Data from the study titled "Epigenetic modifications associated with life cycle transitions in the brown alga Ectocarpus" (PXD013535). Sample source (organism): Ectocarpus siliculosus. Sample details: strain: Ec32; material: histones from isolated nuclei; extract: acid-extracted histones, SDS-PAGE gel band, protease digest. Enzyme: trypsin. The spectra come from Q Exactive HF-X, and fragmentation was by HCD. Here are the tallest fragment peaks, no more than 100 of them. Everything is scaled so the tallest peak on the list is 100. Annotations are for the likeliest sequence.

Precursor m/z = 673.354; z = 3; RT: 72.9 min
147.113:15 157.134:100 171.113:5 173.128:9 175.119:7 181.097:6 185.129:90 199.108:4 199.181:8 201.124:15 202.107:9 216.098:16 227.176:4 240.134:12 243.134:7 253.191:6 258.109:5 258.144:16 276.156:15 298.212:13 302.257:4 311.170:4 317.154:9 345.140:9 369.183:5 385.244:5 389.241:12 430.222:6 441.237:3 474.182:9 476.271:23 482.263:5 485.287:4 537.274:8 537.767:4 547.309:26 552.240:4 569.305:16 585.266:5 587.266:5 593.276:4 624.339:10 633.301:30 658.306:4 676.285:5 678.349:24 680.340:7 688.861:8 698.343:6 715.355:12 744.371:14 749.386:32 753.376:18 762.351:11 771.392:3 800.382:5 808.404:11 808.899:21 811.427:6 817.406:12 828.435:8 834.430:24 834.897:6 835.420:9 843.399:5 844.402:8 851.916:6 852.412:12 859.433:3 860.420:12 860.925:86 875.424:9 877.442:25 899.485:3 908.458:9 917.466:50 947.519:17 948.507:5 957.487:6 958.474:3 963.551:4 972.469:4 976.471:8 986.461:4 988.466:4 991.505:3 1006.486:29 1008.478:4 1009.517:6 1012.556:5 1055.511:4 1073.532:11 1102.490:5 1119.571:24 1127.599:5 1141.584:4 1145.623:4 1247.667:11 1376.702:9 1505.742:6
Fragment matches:
- y1+ +K, 147.113
- y2+ +E, 276.156
- y3+ +L, 389.241
- y4+ +S, 476.271
- y5+ +A, 547.309
- y6+ +M, 678.349
- y7+ +A, 749.386
- y8+ +Q, 877.442
- y9+ +E, 1006.486
- y10+ +L, 1119.571
- y11+ +K, 1247.667
- y11++, 624.339
- y12+ +E, 1376.702
- y12++, 688.861
- y13+ +E, 1505.742
- y13++, 753.376
- y14++ +Q, 817.406
- y15++ +S, 860.925
- y16++ +L, 917.466
- b2+ +AL, 185.129
- b3+ +L, 298.212
- b4+ +S, 385.244
- b7+ +QEE, 771.392
- b8+ +K, 899.485
- b9+ +L, 1012.556
- y2-H2O+, 258.144
- y8-H2O+, 859.433
- y8-NH3+, 860.420
- y8-H2O++, 430.222
- y9-H2O+, 988.466
- y12-NH3++, 680.340
- y13-H2O++, 744.371
- y14-H2O++, 808.404
- y14-NH3++, 808.899
- y15-H2O++, 851.916
- y15-NH3++, 852.412
- y16-H2O++, 908.458
- b8-H2O++, 441.237
- a2+, 157.134
- LS-CO internal, 173.128
- LL-CO internal, 199.181
- LS internal, 201.124
- SQ internal, 216.098
- LL internal, 227.176
- LE internal, 243.134
- QE internal, 258.109
- SQE internal, 345.140
- SQEE internal, 474.182
Best candidate: ALLSQEEKLEQAMASLEK
Confidence in the match: 0.99
Mods: none
Chemical formula: C86H148N22O31S
Monoisotopic mass: 2017.0402 Da
Source protein: Uncharacterized protein (Esi_0037_0130, D8LLR8)
Observed mass: 2017.040 Da